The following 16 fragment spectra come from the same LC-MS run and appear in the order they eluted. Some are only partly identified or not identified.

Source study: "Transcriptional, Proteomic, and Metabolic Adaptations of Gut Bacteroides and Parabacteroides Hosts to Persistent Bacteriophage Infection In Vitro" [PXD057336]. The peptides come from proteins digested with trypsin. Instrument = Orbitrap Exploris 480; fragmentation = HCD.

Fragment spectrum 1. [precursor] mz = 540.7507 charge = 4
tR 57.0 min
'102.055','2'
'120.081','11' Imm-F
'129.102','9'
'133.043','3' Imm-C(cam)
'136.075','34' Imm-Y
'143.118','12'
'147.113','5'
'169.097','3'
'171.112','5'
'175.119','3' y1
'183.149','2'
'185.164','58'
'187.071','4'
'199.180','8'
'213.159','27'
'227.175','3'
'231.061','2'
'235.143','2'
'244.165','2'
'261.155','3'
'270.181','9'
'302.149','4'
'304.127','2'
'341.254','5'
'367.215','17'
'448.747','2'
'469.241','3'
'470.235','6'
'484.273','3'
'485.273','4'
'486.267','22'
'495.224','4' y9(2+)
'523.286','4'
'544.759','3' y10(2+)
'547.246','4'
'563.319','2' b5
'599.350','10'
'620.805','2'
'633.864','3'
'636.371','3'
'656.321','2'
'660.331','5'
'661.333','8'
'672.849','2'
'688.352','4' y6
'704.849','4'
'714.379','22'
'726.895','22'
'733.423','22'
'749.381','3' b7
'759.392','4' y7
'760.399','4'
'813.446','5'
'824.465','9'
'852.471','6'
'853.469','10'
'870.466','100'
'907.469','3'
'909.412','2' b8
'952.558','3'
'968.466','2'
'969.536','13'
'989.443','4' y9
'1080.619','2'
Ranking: {"KLASYADC[Carbamidomethyl]YVN[Deamidated]DAFGTAHR": "good"}
Mass error: -0.2 ppm
Order not fixed by the main ion series: K1-Y5, A6-D7, N11-D12, F14-H18

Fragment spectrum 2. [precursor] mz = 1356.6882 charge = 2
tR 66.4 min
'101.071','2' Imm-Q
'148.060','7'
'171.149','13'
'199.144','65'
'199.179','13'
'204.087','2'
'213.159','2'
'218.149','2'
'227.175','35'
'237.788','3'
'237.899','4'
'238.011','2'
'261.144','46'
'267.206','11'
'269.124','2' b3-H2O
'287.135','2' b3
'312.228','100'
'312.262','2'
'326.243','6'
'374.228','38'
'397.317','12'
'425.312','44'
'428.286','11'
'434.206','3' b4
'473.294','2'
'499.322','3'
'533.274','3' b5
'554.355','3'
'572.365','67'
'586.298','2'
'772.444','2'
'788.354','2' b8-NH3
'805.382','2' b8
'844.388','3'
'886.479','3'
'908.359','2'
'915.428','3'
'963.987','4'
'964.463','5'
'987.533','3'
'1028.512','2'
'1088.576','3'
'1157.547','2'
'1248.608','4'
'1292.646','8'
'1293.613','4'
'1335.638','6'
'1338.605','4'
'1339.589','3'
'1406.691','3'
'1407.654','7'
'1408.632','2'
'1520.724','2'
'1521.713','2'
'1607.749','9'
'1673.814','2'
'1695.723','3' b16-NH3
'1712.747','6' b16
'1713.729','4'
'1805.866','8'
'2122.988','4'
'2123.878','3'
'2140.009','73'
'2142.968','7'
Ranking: {"GTQFVSNASC[Carbamidomethyl]TTNC[Carbamidomethyl]LAPIAKVLNDK isolated at M+3": "tentative"}

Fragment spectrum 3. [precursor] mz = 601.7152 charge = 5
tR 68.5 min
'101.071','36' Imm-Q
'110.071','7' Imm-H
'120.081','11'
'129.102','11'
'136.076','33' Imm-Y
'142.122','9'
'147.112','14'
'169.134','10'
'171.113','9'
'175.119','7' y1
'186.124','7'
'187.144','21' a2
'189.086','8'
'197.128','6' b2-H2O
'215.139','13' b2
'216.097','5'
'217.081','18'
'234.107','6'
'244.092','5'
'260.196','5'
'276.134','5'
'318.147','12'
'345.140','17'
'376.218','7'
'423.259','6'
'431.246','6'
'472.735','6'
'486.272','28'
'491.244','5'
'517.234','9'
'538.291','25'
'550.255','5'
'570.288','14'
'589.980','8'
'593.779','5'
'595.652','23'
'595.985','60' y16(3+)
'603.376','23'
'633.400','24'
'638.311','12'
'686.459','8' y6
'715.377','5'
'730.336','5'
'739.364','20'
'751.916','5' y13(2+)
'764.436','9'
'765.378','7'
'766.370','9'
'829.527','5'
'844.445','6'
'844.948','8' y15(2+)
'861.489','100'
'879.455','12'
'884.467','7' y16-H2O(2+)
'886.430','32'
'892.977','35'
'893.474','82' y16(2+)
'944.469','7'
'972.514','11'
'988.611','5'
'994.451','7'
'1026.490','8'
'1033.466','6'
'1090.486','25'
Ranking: {"LTNGKEVNSYIPGEGHN[Deamidated]LQEHSIVLVR": "tentative", "LTNGKEVNSYIPGEGHNLQ[Deamidated]EHSIVLVR": "speculative"}
The site of the modification is ambiguous.

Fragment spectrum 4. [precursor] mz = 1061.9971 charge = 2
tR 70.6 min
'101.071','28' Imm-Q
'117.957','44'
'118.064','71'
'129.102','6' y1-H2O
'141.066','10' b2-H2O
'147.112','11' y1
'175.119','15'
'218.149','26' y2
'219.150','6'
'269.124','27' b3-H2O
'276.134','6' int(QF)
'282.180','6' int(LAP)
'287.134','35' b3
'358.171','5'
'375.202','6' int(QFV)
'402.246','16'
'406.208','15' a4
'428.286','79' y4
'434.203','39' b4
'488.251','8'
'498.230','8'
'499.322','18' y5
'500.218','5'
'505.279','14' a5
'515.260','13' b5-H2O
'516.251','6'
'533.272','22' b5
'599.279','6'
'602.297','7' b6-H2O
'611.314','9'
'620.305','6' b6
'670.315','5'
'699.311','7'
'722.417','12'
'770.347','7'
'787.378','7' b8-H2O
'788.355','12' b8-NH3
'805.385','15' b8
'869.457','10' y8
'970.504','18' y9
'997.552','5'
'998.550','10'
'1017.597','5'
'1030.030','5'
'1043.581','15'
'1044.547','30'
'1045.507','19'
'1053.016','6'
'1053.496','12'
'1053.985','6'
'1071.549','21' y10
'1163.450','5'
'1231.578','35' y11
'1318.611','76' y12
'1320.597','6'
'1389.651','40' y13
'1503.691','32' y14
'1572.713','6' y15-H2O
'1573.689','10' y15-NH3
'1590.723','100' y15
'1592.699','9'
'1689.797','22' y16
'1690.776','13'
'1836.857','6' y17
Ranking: {"GTQFVSNASC[Carbamidomethyl]TTN[Ammonia-loss]C[Carbamidomethyl]LAPIAK": "fair"}

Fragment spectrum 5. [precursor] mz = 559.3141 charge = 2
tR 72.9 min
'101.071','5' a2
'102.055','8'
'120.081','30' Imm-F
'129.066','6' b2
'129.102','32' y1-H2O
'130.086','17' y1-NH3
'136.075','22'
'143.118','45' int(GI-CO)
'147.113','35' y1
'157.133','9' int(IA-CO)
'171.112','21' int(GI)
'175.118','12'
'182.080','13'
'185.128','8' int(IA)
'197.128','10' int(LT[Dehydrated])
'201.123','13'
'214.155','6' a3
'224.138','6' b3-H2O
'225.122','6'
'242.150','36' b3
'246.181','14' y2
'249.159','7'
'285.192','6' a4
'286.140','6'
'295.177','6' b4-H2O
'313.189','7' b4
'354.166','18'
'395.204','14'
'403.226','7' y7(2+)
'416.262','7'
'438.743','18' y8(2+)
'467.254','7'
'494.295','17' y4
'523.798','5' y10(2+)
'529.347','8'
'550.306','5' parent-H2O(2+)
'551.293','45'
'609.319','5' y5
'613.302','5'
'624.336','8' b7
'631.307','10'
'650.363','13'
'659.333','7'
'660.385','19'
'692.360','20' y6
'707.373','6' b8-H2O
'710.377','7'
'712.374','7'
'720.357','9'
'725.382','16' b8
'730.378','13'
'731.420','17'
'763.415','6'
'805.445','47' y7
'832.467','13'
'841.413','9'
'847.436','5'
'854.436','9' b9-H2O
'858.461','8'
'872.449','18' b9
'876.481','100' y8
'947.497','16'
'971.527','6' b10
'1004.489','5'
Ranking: {"AGIALT[Dehydrated]DTFVK": "fair", "AGIALTD[Dehydrated]TFVK": "speculative"}
The site of the modification is ambiguous.

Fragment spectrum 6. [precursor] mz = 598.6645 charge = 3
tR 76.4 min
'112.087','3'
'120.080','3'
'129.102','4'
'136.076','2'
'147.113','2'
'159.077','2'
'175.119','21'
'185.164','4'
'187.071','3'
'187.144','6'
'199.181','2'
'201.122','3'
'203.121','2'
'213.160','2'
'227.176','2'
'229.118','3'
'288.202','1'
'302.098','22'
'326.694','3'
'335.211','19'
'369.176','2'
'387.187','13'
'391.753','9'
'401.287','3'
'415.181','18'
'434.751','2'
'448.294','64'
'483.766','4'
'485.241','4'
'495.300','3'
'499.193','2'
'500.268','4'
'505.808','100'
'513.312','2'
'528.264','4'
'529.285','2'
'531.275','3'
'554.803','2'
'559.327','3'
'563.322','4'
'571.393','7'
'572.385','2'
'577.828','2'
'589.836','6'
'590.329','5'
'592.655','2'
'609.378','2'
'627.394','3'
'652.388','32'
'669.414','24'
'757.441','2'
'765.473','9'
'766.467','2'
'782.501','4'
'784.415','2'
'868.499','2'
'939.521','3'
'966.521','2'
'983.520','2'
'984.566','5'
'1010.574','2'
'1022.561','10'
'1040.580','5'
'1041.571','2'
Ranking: no reliable match

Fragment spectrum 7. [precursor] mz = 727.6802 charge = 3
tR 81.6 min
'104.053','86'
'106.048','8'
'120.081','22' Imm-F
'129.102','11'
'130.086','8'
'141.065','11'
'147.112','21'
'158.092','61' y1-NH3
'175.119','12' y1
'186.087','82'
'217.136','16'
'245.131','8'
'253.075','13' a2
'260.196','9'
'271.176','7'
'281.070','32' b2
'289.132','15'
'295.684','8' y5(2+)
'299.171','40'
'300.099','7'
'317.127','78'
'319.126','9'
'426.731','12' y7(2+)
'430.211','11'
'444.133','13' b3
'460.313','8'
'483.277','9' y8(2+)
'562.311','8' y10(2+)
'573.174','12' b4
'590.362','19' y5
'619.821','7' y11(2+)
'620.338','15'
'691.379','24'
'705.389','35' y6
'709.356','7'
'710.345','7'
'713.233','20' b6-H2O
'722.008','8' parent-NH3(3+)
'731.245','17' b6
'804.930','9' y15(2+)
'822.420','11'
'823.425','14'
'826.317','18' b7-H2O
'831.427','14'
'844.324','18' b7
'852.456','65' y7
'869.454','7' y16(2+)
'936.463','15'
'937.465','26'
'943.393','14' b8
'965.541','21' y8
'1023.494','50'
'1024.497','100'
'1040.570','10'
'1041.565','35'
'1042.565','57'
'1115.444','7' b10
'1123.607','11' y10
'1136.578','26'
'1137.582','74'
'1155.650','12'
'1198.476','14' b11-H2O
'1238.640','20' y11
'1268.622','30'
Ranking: {"C[Pyro-carbamidomethyl]HYEGTLVDGTLFDSSIKR": "fair"}

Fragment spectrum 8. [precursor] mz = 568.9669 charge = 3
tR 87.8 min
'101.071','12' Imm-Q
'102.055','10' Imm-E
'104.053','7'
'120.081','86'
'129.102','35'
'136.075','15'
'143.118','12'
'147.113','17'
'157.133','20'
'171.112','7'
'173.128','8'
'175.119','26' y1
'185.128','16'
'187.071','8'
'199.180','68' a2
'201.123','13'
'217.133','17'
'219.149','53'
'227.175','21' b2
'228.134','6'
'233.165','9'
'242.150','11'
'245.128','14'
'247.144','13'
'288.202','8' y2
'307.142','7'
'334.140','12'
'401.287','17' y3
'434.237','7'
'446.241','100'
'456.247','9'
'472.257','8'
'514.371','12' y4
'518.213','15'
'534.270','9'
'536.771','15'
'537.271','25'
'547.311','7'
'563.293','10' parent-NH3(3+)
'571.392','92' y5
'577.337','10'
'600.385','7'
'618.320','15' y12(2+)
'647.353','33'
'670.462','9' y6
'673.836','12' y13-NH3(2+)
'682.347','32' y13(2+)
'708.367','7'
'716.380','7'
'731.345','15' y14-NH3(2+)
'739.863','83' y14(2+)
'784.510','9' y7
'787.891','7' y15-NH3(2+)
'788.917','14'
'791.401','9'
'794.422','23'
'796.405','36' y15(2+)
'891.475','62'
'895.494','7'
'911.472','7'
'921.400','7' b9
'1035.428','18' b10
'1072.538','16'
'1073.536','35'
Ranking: {"LLDQGEAGDNVGLLLR + a sodium ion in place of a proton (+21.982 Da) (site open)": "good"}

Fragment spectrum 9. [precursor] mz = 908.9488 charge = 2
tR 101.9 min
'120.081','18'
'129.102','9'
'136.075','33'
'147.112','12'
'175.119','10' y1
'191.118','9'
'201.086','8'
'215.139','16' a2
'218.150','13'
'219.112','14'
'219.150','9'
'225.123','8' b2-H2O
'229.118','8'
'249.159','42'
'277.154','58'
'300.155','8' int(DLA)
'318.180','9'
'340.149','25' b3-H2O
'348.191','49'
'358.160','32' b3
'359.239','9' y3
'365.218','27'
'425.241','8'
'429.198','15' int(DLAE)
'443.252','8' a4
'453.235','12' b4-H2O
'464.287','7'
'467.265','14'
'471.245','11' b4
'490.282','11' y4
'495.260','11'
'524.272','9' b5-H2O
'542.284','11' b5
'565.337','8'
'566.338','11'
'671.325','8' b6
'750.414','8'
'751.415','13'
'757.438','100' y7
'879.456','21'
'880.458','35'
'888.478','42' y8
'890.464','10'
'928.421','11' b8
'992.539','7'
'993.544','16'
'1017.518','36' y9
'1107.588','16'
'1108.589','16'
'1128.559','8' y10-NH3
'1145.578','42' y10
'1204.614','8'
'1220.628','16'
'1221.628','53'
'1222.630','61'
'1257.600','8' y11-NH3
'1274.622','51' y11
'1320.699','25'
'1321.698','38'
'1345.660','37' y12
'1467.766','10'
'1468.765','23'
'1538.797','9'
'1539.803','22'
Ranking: {"EIDLAEQEMPGLMALR isolated at M+1": "firm"}
Order not fixed by the main ion series: E1-D3, P10-L12, A14-L15

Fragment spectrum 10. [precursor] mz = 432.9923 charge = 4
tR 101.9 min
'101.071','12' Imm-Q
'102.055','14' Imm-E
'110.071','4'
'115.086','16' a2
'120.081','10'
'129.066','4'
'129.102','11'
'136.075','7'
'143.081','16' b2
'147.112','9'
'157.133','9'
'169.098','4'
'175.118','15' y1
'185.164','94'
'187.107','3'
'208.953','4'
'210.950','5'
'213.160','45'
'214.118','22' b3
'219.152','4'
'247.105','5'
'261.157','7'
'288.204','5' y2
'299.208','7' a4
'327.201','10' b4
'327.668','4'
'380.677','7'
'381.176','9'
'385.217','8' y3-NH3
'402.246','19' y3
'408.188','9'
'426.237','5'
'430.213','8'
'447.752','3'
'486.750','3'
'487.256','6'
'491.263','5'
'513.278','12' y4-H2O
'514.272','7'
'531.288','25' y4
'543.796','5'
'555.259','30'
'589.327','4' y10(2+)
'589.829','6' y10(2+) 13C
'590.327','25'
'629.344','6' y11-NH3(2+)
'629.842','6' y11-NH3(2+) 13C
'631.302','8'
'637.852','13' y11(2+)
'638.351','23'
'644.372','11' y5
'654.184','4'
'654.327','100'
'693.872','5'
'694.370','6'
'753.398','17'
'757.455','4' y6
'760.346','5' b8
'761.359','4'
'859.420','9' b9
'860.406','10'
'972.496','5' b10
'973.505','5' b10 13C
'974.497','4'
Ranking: {"AAALQPGEVLLLENLR and a sodium ion in place of a proton (+21.982 Da), position not fixed by the fragments": "good"}

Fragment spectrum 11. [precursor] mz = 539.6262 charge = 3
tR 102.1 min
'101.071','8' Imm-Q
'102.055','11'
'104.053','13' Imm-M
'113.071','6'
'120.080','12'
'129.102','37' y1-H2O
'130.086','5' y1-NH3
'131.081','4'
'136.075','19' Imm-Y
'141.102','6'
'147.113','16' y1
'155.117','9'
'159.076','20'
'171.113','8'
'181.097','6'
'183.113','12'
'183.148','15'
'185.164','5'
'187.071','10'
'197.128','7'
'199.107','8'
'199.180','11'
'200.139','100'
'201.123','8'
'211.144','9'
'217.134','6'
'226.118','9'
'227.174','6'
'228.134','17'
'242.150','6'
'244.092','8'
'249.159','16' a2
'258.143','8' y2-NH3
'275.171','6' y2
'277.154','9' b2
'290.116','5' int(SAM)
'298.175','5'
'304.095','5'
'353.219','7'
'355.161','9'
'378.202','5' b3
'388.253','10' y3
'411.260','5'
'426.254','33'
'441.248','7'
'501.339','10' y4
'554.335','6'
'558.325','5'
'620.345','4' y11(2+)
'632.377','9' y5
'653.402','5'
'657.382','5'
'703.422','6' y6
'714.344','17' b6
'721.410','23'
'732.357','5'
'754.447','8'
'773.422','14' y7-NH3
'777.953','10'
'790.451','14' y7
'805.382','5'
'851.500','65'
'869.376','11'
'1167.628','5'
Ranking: {"LYTPQE[Dehydrated]ISAMILQK": "fair"}

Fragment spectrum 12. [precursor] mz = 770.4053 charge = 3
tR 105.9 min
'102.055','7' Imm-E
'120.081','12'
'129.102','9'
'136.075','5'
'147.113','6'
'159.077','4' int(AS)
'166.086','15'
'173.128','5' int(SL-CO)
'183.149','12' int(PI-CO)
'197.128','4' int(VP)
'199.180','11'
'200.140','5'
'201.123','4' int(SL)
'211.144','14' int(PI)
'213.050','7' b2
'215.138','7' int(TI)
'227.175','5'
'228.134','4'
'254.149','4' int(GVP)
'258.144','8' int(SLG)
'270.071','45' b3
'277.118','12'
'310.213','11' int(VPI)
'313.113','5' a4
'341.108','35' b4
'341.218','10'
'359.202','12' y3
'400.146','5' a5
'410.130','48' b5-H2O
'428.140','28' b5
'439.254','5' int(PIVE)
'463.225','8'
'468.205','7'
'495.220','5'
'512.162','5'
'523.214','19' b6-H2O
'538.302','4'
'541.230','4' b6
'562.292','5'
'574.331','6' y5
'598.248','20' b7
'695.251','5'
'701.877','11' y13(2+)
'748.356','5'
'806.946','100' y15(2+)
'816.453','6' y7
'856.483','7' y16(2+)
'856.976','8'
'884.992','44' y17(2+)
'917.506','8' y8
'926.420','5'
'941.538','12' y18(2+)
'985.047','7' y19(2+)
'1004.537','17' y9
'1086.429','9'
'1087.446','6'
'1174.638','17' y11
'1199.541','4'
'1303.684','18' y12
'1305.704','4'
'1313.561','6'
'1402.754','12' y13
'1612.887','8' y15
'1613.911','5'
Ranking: {"DN[Ammonia-loss]GASLGVPIVEGLSTIESKPSR": "fair"}

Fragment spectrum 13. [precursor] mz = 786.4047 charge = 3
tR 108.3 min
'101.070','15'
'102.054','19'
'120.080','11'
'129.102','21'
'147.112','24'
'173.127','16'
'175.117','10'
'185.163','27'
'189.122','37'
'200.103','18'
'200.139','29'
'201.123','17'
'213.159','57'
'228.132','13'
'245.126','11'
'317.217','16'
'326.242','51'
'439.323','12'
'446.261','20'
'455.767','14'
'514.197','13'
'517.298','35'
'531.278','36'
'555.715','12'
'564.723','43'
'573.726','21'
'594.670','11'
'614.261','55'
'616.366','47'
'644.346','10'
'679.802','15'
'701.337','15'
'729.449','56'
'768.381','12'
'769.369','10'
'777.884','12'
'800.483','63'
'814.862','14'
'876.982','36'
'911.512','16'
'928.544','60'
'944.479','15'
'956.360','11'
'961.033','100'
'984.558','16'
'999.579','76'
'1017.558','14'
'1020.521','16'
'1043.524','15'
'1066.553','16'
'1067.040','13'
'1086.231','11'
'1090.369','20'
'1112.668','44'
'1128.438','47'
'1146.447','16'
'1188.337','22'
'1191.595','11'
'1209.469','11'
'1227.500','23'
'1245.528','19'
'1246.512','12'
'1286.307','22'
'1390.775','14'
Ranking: none found

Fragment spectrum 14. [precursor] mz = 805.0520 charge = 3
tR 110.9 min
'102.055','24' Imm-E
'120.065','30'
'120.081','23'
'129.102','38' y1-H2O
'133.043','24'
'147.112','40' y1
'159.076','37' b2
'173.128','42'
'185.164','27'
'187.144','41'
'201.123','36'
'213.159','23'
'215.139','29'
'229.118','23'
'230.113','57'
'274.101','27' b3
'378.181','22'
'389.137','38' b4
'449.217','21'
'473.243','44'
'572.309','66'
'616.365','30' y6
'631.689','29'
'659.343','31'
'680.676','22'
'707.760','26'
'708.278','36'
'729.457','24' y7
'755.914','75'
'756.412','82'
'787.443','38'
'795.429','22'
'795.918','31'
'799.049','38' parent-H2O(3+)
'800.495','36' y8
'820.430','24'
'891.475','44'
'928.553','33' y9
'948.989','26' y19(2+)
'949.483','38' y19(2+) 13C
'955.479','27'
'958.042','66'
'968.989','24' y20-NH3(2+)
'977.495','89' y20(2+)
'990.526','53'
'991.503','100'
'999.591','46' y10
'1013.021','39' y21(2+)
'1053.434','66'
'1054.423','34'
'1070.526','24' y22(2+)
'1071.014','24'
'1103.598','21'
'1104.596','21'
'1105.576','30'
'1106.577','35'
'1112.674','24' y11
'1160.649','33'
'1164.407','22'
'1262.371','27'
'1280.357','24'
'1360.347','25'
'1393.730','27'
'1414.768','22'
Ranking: {"TGDDAGDGTTTATVLAQAIVAEGLK with a calcium ion in place of two protons (+37.947 Da) (unlocalised)": "good"}

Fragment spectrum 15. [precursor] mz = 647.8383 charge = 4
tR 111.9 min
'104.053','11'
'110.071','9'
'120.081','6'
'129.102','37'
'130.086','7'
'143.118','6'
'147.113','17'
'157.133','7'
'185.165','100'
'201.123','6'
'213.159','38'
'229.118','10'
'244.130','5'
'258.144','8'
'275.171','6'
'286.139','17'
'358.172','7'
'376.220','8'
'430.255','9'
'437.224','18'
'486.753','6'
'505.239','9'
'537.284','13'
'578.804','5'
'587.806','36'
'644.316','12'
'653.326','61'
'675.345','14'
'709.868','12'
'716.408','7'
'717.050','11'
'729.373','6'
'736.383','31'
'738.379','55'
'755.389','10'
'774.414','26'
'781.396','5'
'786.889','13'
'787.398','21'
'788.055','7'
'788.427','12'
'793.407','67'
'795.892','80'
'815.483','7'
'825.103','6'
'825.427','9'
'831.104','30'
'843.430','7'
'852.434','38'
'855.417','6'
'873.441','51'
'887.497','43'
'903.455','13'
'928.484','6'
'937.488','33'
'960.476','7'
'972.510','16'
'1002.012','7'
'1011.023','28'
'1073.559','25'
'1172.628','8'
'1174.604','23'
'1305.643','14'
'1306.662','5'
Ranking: not identified

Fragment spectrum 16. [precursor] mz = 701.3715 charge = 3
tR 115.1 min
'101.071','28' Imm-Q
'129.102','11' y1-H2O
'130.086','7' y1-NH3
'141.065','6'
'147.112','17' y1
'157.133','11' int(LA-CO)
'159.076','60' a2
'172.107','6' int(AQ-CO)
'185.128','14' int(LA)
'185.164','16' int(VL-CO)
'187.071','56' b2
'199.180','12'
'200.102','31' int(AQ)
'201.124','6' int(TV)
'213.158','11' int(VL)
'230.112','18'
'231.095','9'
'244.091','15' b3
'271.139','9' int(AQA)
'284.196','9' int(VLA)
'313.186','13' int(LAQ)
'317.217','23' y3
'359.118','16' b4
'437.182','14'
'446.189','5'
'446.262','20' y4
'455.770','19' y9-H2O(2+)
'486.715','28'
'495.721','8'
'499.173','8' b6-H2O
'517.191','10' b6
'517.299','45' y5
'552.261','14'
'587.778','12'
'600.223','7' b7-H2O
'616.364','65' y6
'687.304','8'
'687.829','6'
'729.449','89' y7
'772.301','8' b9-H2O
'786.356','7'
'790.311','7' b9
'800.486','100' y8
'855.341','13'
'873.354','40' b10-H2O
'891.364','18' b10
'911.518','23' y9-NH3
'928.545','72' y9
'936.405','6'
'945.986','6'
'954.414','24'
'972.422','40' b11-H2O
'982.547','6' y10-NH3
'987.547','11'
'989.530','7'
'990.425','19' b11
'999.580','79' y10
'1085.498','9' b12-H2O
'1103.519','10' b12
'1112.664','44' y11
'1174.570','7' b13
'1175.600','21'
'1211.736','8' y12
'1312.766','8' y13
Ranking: {"DAGDGTTTATVLAQAIVAEGLK": "firm"}
Mass error: +1.1 ppm
Order not fixed by the main ion series: D1-A2, G5-T6, T7-A9, G20-L21